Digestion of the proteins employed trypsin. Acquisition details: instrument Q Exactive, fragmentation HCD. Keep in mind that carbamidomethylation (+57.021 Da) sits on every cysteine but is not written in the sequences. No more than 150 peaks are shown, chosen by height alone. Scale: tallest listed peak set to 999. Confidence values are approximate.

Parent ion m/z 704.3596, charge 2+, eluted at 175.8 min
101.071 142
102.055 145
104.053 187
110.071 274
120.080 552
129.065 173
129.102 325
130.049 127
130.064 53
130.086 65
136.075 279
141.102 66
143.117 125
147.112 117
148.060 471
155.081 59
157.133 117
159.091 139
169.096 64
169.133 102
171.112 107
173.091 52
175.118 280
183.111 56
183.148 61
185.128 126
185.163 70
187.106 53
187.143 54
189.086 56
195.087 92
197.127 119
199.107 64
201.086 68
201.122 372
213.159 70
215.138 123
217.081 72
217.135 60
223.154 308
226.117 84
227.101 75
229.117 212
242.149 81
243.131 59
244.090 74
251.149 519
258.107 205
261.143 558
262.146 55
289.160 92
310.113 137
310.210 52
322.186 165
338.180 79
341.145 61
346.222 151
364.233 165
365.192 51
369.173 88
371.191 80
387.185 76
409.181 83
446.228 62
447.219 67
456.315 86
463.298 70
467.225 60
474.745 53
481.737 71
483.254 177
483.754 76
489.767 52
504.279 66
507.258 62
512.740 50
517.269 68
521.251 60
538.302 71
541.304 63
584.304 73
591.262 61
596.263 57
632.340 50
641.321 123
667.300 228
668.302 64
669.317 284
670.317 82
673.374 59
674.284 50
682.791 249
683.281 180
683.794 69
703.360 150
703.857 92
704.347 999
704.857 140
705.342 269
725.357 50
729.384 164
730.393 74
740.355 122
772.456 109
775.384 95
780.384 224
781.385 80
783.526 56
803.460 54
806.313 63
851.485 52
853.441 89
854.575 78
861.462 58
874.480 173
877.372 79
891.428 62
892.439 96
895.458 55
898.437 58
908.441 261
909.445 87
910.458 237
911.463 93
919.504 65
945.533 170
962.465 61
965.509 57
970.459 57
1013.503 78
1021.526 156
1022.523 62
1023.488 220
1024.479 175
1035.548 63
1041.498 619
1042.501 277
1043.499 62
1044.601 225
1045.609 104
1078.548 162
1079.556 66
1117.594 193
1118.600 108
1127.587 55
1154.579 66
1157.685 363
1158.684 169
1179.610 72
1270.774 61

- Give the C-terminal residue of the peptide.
  Arginine, i.e. R.

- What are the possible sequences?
    DLTGLQIAEEYR 99%

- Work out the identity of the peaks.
  101.071 Imm-Q, 102.055 Imm-E, 136.075 Imm-Y, 175.118 y1, 201.122 a2, 229.117 b2, 338.180 y2, 369.173 b4-H2O, 387.185 b4, 467.225 y3, 596.263 y4, 667.300 y5, 668.302 y5 M+1, 780.384 y6, 781.385 y6 M+1, 908.441 y7, 909.445 y7 M+1, 1021.526 y8, 1022.523 y8 M+1, 1078.548 y9, 1079.556 y9 M+1